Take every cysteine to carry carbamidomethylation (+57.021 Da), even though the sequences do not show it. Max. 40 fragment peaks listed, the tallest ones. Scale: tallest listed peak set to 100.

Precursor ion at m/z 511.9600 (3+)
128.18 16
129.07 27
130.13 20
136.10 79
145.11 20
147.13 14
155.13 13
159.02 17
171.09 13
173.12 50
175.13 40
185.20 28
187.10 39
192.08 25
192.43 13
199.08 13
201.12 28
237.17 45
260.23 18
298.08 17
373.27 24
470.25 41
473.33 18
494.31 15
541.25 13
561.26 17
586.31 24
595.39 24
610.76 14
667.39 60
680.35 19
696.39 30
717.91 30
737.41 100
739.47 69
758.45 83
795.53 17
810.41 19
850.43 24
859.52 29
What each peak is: 175.13 is y1+ +R; 373.27 is y3+ +PT; 187.10 is y3++; 470.25 is y4+ +P; 541.25 is y5+ +A; 739.47 is y7+ +PT; 610.76 is y11++; 667.39 is y12++ +L; 717.91 is y13++ +T; 201.12 is b2+ +VT; 795.53 is b7+; 173.12 is a2+; 680.35 is b6+ or b13++
Best match: VTLIRPDPTAPPTR - confident, 99%
Modified residues: none | Mass error: -6.1 ppm | Order not shown by the fragments: I4-D7, P8-T9, P12-T13

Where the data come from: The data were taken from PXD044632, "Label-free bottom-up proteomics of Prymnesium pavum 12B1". The sample comes from Prymnesium parvum. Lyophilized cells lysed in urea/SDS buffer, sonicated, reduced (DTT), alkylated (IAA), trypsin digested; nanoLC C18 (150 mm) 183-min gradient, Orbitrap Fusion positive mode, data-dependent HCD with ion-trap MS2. Sample conditions: strain: 12B1; material: lyophilized cell pellet; extract: tryptic peptides (urea/SDS lysate). Protease used: trypsin. Tandem mass spectra were obtained on Orbitrap Fusion by means of HCD fragmentation. Fragment masses are of low resolution, good to about 0.5 m/z.